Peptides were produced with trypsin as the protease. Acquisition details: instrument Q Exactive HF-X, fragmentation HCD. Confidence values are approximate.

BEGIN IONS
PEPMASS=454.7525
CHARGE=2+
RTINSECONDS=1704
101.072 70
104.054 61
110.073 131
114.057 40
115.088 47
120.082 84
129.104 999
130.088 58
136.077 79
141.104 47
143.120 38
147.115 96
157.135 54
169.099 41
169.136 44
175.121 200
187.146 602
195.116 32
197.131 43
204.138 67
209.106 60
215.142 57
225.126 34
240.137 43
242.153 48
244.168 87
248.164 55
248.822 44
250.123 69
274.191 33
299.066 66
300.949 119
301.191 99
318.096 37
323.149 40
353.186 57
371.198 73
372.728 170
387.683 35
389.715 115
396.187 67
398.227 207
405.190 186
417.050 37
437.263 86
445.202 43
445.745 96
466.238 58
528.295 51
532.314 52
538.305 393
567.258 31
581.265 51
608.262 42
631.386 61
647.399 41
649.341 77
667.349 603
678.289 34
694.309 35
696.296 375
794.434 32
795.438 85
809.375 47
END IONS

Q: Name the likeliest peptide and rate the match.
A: (+42.01)-AKETYVR
Certainty: 0.99
Also possible: none in contention

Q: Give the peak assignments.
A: y1 175.121; y2 274.191; y4 538.305; y5 667.349; y6++ 398.227; b1 114.057; b2 242.153; b3 371.198; y5-H2O 649.341; y6-NH3++ 389.715; b2-NH3 225.126; b3-H2O 353.186; prec-H2O++ 445.745; immonium Y 136.077
Likely also present: TIDDSMTK, charge 2, m/z 455.72; its peaks: y1 147.115; b2 215.142; y2 248.164; b4 445.202; y4 466.238; y5 581.265; y6 696.296